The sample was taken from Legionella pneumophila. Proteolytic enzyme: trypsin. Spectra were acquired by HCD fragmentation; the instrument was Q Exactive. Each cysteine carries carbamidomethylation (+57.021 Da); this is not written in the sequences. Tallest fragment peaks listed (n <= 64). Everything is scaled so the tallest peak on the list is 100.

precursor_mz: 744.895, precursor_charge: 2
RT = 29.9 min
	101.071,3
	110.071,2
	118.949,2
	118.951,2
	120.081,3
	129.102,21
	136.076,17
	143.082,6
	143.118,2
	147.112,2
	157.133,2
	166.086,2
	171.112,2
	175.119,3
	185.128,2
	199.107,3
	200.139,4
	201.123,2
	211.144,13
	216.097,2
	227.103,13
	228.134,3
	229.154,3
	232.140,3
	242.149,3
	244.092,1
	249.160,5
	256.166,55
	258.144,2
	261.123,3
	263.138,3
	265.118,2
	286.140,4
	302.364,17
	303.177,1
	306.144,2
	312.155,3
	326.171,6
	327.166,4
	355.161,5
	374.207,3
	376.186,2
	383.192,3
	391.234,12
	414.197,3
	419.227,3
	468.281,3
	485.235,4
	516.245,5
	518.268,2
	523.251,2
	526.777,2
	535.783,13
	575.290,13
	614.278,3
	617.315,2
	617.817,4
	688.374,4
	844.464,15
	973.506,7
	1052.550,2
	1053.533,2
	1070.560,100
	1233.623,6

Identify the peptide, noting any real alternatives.
AALYPQ(deam)VGLGSQAGR - confident, 99%

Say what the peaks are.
{"y1 +R": 175.119, "y2 +G": 232.140, "y3 +A": 303.177, "y5 +SQ": 518.268, "y6 +G": 575.290, "y7 +L": 688.374, "y9 +VG": 844.464, "y10 +Q(deam)": 973.506, "y11 +P": 1070.560, "y11^2+": 535.783, "y12 +Y": 1233.623, "y12^2+": 617.315, "b2 +AA": 143.082, "b3 +L": 256.166, "b4 +Y": 419.227, "y11-18": 1052.550, "y11-17": 1053.533, "y11-18^2+": 526.777, "a4": 391.234, "internal-GL-28": 143.118, "internal-AL-28": 157.133, "internal-GL": 171.112, "internal-AL": 185.128, "internal-PQ(deam)-28": 199.107, "internal-SQ": 216.097, "internal-PQ(deam)": 227.103, "internal-GLG": 228.134, "internal-LGS": 258.144, "internal-YP": 261.123, "internal-Q(deam)VG": 286.140, "internal-PQ(deam)V": 326.171, "internal-LYP": 374.207, "internal-PQ(deam)VG": 383.192, "immonium Q": 101.071, "immonium Y": 136.076}

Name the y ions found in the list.
y1, y2, y3, y5, y6, y7, y9, y10, y11 and y12.

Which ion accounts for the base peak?
That peak, m/z 1070.560, is y11: the last 11 residues (PQVGLGSQAGR), charge 1+.